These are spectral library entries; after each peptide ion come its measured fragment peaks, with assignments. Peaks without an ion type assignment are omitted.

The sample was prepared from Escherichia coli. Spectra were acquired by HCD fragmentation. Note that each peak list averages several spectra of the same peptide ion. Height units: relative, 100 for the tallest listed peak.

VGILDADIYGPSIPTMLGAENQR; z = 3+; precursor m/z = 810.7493
127.086 -> 6 <GP-28 internal>
129.102 -> 14 <a2>
136.076 -> 28 <imm. Y>
155.082 -> 9 <GP internal>
175.119 -> 18 <y1>
181.097 -> 27 <PT-18 internal>
199.107 -> 19 <PT internal>
201.123 -> 8 <SI internal>
227.175 -> 6 <IL internal>
244.093 -> 6 <EN internal>
270.182 -> 12 <b3>
284.198 -> 8 <GIL internal>
312.139 -> 15 <PTM-18 internal>
330.145 -> 12 <PTM internal>
417.221 -> 12 <y3>
500.253 -> 7 <PTMLG internal>
551.309 -> 6 <b6-18>
558.779 -> 15 <y10^2+>
569.334 -> 7 <b6>
617.296 -> 15 <y5>
657.303 -> 7 <y6-17>
674.322 -> 92 <y6>
787.402 -> 47 <y7>
918.450 -> 31 <y8>
999.489 -> 6 <b10-18>
1017.514 -> 10 <b10>
1019.493 -> 21 <y9>
1098.540 -> 13 <y10-18>
1116.552 -> 100 <y10>
1183.601 -> 10 <b12-18>
1296.666 -> 9 <b13-18>
Confidence: secure, 99%

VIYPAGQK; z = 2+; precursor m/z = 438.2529
101.071 -> 3 <imm. Q>
129.066 -> 1 <AG internal>
129.102 -> 18 <y1-18>
130.086 -> 5 <y1-17>
136.076 -> 39 <imm. Y>
141.102 -> 3 <PA-28 internal>
147.113 -> 10 <y1>
158.093 -> 2 <GQ-28 internal>
169.097 -> 5 <PA internal>
185.165 -> 100 <a2>
186.088 -> 3 <GQ internal>
213.160 -> 36 <b2>
226.119 -> 4 <PAG internal>
233.128 -> 5 <YP-28 internal>
249.160 -> 5 <IY-28 internal>
250.645 -> 11 <y5^2+>
257.161 -> 2 <y2-18>
258.145 -> 3 <y2-17>
261.123 -> 5 <YP internal>
275.171 -> 3 <y2>
277.155 -> 2 <IY internal>
315.167 -> 2 <y3-17>
332.194 -> 16 <y3>
354.177 -> 10 <PAGQ internal>
389.182 -> 2 <YPAG internal>
403.230 -> 11 <y4>
483.258 -> 3 <y5-17>
500.283 -> 61 <y5>
663.346 -> 60 <y6>
776.430 -> 6 <y7>
Confidence: secure, 99%

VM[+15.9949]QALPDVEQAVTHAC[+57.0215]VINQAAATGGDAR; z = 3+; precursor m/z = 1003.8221
101.071 -> 19 <imm. Q>
110.071 -> 33 <imm. H>
158.093 -> 6 <y1-17>
172.109 -> 10 <QA-28 internal>
175.119 -> 46 <y1>
183.113 -> 12 <b2-64>
198.088 -> 24 <TGG-18 internal>
200.103 -> 26 <QA internal>
201.124 -> 11 <VT internal>
213.087 -> 32 <PD internal>
213.160 -> 8 <VI internal>
216.098 -> 14 <TGG internal>
246.156 -> 69 <y2>
247.111 -> 62 <b2>
276.102 -> 29 <M[+15.9949]Q internal>
311.172 -> 25 <b3-64>
312.156 -> 20 <PDV internal>
313.188 -> 16 <QAL internal>
315.168 -> 19 <AAAT internal>
347.140 -> 35 <M[+15.9949]QA internal>
347.176 -> 15 <a3>
375.170 -> 100 <b3>
376.180 -> 17 <b3 13C>
382.210 -> 13 <b4-64>
418.211 -> 16 <y4>
441.198 -> 23 <PDVE internal>
446.207 -> 51 <b4>
460.224 -> 14 <M[+15.9949]QAL internal>
576.277 -> 14 <y6>
647.311 -> 15 <y7>
718.349 -> 18 <y8>
789.388 -> 19 <y9>
917.458 -> 18 <y10>
1031.492 -> 25 <y11>
1144.581 -> 23 <y12>
1226.095 -> 23 <y24^2+>
1403.674 -> 27 <y14>
1474.709 -> 33 <y15>
1611.773 -> 24 <y16>
1712.818 -> 29 <y17>
Confidence: secure, 99%

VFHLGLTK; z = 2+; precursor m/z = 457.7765
72.081 -> 85 <imm. V>
74.060 -> 12 <imm. T>
84.081 -> 37 <imm. K-17>
86.097 -> 100 <imm. L/I>
110.071 -> 61 <imm. H>
120.081 -> 92 <imm. F>
129.102 -> 50 <y1-18>
130.086 -> 27 <y1-17>
147.113 -> 37 <y1>
197.128 -> 4 <LT-18 internal>
201.123 -> 11 <y4-17^2+>
215.139 -> 6 <LT internal>
219.149 -> 51 <a2>
223.155 -> 9 <HL-28 internal>
230.150 -> 7 <y2-18>
247.144 -> 6 <b2>
248.160 -> 21 <y2>
251.150 -> 17 <HL internal>
257.139 -> 4 <FH-28 internal>
285.134 -> 17 <FH internal>
308.172 -> 6 <HLG internal>
325.702 -> 4 <y6-18^2+>
334.708 -> 65 <y6^2+>
366.192 -> 5 <b3-18>
384.203 -> 24 <b3>
398.218 -> 5 <FHL internal>
408.242 -> 26 <y7^2+>
418.266 -> 27 <y4>
421.256 -> 10 <HLGL internal>
531.350 -> 30 <y5>
554.310 -> 5 <b5>
650.396 -> 4 <y6-18>
668.408 -> 28 <y6>
815.477 -> 6 <y7>
Confidence: secure, 99%